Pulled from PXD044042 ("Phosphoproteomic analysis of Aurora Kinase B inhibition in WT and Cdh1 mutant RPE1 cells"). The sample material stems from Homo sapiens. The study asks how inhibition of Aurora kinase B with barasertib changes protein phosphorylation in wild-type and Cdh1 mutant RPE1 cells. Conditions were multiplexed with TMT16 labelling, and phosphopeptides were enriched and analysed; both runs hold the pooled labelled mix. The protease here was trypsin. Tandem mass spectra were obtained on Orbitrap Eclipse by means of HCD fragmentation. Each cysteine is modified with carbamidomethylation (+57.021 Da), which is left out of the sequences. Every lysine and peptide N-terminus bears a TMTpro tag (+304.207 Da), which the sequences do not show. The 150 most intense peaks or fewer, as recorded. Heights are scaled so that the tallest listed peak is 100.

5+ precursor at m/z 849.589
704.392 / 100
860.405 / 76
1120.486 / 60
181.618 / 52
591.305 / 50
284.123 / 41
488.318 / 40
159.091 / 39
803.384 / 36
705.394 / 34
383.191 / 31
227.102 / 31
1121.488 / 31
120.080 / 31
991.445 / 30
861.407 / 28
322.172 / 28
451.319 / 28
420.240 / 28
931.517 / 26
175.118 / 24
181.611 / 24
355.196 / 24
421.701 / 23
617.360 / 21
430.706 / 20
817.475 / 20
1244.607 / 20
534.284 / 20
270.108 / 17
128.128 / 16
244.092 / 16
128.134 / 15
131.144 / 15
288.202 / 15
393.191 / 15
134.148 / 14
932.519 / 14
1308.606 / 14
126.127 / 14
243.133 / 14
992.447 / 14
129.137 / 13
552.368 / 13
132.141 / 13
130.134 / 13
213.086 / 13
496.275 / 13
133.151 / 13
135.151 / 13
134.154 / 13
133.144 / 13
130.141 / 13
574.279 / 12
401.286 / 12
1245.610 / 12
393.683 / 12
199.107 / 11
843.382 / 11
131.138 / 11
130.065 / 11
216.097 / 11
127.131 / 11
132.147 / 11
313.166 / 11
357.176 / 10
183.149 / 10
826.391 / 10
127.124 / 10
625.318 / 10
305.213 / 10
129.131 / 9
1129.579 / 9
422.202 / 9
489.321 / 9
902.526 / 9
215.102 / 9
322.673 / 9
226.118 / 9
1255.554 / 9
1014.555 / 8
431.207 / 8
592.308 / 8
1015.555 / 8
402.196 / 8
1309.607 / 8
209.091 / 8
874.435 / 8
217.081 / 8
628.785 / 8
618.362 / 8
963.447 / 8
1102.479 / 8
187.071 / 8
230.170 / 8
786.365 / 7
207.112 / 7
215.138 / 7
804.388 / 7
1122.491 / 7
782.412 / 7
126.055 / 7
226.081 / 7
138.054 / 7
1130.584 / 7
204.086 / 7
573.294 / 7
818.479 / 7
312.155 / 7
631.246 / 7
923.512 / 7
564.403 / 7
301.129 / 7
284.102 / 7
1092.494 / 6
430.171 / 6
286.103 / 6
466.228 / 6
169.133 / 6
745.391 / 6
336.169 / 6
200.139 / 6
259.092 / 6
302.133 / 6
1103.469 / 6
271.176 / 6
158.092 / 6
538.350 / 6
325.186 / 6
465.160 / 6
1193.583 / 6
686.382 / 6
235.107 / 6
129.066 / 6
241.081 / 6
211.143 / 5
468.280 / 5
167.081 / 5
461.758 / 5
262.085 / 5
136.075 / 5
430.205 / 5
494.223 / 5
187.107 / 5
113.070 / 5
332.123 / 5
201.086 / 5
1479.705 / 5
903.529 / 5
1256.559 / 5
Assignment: DNGPDGMEPEGVIESNWNEIVDSFDDM[+15.9949]NLSESLLR
Match probability: 99%
Elemental formula: C173[13C]7H276N44[15N]2O68S2 | Calculated mass: 4242.9170 Da | Backbone bonds with an ion: 17 of 34 | Protein match: Eukaryotic initiation factor 4A-I (EIF4A1, P60842) | Precursor neutral mass: 4242.909 Da
Peak assignments: 120.080 (F immonium), 126.127 (tag reporter), 127.124 (tag reporter), 127.131 (tag reporter), 128.128 (tag reporter), 128.134 (tag reporter), 129.131 (tag reporter), 129.137 (tag reporter), 130.134 (tag reporter), 130.141 (tag reporter), 131.138 (tag reporter), 131.144 (tag reporter), 132.141 (tag reporter), 132.147 (tag reporter), 133.144 (tag reporter), 133.151 (tag reporter), 134.148 (tag reporter), 134.154 (tag reporter), 135.151 (tag reporter), 158.092 (y(1)-NH3), 159.091 (W immonium), 175.118 (y(1)), 187.071 (internal EG), 187.107 (internal VD-CO), 199.107 (internal EP-CO), 207.112 (internal SF-CO), 209.091 (internal EP-H2O), 213.086 (internal PD), 215.102 (internal VD), 215.138 (internal IE-CO), 216.097 (internal NE-CO), 217.081 (internal ES), 226.081 (internal NE-H2O), 227.102 (internal EP), 235.107 (internal SF), 243.133 (internal IE), 244.092 (internal NE), 262.085 (internal M[+15.9949]N), 270.108 (internal GPD), 271.176 (y(2)-NH3), 284.123 (internal PEG), 288.202 (y(2)), 301.129 (internal NW), 302.133 (internal VDS), 305.213 (whole tag), 357.176 (internal NEI), 383.191 (internal PEGV), 401.286 (y(3)), 420.240 (b(1)), 430.171 (internal WNE), 465.160 (internal DSFD), 488.318 (y(4)), 489.321 (y(4) iso1), 496.275 (internal PEGVI), 534.284 (b(2)), 573.294 (b(3)-H2O), 574.279 (b(3)-NH3), 591.305 (b(3)), 592.308 (b(3) iso1), 617.360 (y(5)), 618.362 (y(5) iso1), 625.318 (internal PEGVIE), 686.382 (y(6)-H2O), 704.392 (y(6)), 705.394 (y(6) iso1), 803.384 (b(5)), 804.388 (b(5) iso1), 817.475 (y(7)), 818.479 (y(7) iso1), 843.382 (b(6)-NH3), 860.405 (b(6)), 861.407 (b(6) iso1), 931.517 (y(8)), 932.519 (y(8) iso1), 963.447 (a(7)), 991.445 (b(7)), 992.447 (b(7) iso1), 1014.555 (y(9)-CH4SO), 1015.555 (y(9)-CH4SO iso1), 1092.494 (a(8)), 1102.479 (b(8)-H2O), 1120.486 (b(8)), 1121.488 (b(8) iso1), 1122.491 (b(8) iso2), 1129.579 (y(10)-CH4SO), 1130.584 (y(10)-CH4SO iso1), 1193.583 (y(10)), 1244.607 (y(11)-CH4SO), 1245.610 (y(11)-CH4SO iso1), 1308.606 (y(11)), 1309.607 (y(11) iso1)